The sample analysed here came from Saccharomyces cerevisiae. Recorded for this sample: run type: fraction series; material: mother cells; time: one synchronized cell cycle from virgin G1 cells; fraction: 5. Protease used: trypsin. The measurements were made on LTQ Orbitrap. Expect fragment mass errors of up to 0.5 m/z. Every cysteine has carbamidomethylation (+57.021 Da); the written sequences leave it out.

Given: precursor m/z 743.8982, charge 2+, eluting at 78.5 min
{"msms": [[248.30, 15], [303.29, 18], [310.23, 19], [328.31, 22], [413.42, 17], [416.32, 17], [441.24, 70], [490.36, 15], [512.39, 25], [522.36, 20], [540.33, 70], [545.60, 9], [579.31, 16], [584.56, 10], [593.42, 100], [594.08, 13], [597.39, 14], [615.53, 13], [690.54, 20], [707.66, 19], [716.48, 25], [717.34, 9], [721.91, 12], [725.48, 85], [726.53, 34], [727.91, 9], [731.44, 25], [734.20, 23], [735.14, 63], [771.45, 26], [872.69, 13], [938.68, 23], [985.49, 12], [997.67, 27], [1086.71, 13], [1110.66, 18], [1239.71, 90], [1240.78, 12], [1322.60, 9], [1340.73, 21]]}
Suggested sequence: WDVTLRPELETK
Confidence: confident
Molecular formula: C67H107N17O21
Protein match: Protein adenylyltransferase SelO, mitochondrial (FMP40, Q08968)
Protein positions: 657-668
Neutral mass: 1485.782 Da
Explained peaks:
m/z 248.30: y2
m/z 490.36: y4
m/z 584.56: y10-H2O(2+)
m/z 593.42: y10(2+)
m/z 597.39: b5-H2O
m/z 615.53: b5
m/z 716.48: y6
m/z 717.34: y6 13C
m/z 735.14: precursor-H2O(2+)
m/z 771.45: b6
m/z 872.69: y7
m/z 985.49: y8
m/z 997.67: b8
m/z 1086.71: y9
m/z 1110.66: b9
m/z 1239.71: b10
m/z 1240.78: b10 13C
m/z 1340.73: b11